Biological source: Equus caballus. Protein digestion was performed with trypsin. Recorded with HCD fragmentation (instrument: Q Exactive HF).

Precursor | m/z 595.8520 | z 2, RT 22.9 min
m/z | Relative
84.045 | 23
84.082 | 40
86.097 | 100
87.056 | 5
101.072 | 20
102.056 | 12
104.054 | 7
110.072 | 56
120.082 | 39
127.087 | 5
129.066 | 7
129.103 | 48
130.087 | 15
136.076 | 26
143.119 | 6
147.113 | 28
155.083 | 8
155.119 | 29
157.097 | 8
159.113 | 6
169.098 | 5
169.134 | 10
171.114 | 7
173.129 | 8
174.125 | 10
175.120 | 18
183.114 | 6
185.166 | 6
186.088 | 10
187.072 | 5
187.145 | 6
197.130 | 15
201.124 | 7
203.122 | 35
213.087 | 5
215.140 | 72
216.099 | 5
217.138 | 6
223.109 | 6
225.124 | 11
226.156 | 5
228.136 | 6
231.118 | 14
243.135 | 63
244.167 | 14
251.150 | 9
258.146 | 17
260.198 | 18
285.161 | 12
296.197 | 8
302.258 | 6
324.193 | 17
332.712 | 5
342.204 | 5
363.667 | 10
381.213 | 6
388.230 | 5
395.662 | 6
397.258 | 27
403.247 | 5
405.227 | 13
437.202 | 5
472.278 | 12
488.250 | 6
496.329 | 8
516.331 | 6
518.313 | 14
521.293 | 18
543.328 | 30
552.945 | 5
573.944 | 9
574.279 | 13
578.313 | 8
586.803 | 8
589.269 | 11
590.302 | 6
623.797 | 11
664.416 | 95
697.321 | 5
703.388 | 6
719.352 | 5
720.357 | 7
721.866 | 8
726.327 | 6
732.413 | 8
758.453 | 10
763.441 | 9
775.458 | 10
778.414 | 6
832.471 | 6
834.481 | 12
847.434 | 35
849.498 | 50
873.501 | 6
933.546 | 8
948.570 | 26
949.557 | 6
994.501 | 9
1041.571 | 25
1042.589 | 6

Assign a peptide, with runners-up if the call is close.
- ELVGQPAVHLK | 0.99

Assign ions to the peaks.
84.045 -> E-H2O immonium; 84.082 -> K-NH3 immonium; 86.097 -> L/I immonium; 101.072 -> Q immonium; 102.056 -> a1; 110.072 -> H immonium; 129.103 -> y1-H2O; 130.087 -> y1-NH3; 143.119 -> internal AV-CO; 147.113 -> y1; 157.097 -> internal VG; 169.098 -> internal PA; 171.114 -> internal AV; 186.088 -> internal GQ; 215.140 -> a2; 225.124 -> b2-H2O; 243.135 -> b2; 251.150 -> internal HL; 260.198 -> y2; 324.193 -> b3-H2O; 332.712 -> y6²⁺; 342.204 -> b3; 381.213 -> b4-H2O; 388.230 -> y7-NH3²⁺; 397.258 -> y3; 405.227 -> internal PAVH; 496.329 -> y4; 518.313 -> internal PAVHL; 664.416 -> y6; 832.471 -> y8-NH3; 849.498 -> y8; 948.570 -> y9

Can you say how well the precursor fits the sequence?
Calculated m/z: 595.8482; error: +6.3 ppm.

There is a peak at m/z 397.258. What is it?
The peak at m/z 397.258 is y3: the last 3 residues (HLK), charge 1+.

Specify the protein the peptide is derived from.
Calpain-1 catalytic subunit (CAPN1, A0A9L0T9Z7), residues 466 to 476.